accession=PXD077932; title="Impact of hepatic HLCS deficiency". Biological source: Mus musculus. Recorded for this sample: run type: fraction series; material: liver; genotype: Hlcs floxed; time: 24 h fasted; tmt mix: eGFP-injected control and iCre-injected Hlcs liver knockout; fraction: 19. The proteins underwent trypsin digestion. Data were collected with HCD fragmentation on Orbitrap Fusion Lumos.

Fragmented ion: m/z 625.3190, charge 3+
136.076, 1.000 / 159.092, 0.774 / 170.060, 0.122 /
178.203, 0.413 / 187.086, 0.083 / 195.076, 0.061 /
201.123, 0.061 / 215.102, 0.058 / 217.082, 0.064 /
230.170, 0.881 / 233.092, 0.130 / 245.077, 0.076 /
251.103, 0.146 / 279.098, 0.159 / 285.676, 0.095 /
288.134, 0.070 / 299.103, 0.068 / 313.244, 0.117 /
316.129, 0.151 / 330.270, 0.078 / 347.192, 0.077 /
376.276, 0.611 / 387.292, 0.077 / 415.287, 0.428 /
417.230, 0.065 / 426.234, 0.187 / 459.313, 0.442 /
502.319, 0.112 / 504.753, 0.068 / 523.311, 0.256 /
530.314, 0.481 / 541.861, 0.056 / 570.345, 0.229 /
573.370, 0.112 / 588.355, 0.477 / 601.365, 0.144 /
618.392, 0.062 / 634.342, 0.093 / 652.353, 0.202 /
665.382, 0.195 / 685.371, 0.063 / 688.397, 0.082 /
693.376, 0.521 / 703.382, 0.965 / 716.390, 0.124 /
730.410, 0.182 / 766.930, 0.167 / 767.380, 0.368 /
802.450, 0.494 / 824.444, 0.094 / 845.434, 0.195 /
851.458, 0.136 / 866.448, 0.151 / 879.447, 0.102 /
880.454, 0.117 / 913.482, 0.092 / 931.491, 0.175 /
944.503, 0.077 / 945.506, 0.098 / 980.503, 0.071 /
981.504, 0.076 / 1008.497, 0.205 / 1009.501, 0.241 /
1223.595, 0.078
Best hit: YDGK[TMT6plex]WEVDEM[Oxidation]K[TMT6plex]
How sure: 99%
Matched intensity: 71% | Bond coverage: 8 of 10 | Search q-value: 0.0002 | From protein: Calnexin (Canx, P35564) | Species: Mus musculus | Observed mass: 1872.935 Da | Stretches of unproven order: Y1-D2, G3-K4
Fragment ions: 136.076 imm Y, 159.092 imm W, 230.170 whole tag, 251.103 a2+, 279.098 b2+, 347.192 b4++, 376.276 y1+, 459.313 y2-CH4SO+, 504.753 b6++, 523.311 y2+, 530.314 internal DGK[TMT6plex], 588.355 y3-CH4SO+, 601.365 internal GK[TMT6plex]W, 634.342 y3-H2O+, 652.353 y3+, 665.382 a4+, 693.376 b4+, 703.382 y4-CH4SO+, 716.390 internal DGK[TMT6plex]W, 730.410 internal GK[TMT6plex]WE, 767.380 y4+, 802.450 y5-CH4SO+, 851.458 a5+, 866.448 y5+, 879.447 b5+, 931.491 y6-CH4SO+, 980.503 a6+, 981.504 a6+ M+1, 1008.497 b6+, 1009.501 b6+ M+1